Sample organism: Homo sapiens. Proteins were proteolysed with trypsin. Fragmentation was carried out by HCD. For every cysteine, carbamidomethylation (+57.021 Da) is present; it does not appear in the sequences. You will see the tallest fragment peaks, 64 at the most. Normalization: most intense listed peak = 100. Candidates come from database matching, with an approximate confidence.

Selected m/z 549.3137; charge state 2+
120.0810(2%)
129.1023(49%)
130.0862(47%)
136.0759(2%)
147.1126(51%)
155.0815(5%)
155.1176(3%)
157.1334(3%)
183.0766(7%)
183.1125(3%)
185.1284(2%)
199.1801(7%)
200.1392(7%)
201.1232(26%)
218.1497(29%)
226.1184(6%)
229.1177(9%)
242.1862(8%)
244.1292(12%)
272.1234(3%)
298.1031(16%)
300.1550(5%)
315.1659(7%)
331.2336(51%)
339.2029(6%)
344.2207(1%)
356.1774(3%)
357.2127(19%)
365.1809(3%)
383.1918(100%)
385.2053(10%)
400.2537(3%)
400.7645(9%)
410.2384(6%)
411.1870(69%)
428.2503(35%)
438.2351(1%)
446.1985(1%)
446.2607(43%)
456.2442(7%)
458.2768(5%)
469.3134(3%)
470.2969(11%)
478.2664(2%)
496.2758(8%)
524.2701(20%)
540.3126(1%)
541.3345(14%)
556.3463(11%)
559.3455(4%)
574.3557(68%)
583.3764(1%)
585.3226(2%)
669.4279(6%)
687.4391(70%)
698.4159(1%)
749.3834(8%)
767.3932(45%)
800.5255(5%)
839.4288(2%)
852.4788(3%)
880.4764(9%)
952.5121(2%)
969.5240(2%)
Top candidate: [Gln->pyro-Glu]-QADIIKDLAK, firm
Formula: C49H84N12O16 | Theoretical neutral mass: 1096.6128 Da | Cleavages seen: 8 of 9 | Protein match: Mast cell carboxypeptidase A (CPA3, P15088) | Location: 36-45 | Order not shown by the fragments: Q1-A2
Explained peaks:
129.10: y(1)-H2O+
130.09: y(1)-NH3+
147.11: y(1)+
155.08: a(2)+
157.13: internal LA-CO
183.08: b(2)+
185.13: internal LA
200.14: y(2)-H2O+
201.12: y(2)-NH3+
218.15: y(2)+
229.12: internal DI
242.19: internal IK
244.13: internal KD
298.10: b(3)+
300.16: internal ADI
331.23: y(3)+
344.22: y(6)++
357.21: internal IKD
383.19: a(4)+
400.76: y(7)++
411.19: b(4)+
428.25: y(4)-H2O+
446.26: y(4)+
458.28: y(8)++
470.30: internal DIIK
496.28: a(5)+
524.27: b(5)+
540.31: precursor-H2O++
556.35: y(5)-H2O+
574.36: y(5)+
669.43: y(6)-H2O+
687.44: y(6)+
749.38: b(7)-H2O+
767.39: b(7)+
800.53: y(7)+
852.48: a(8)+
880.48: b(8)+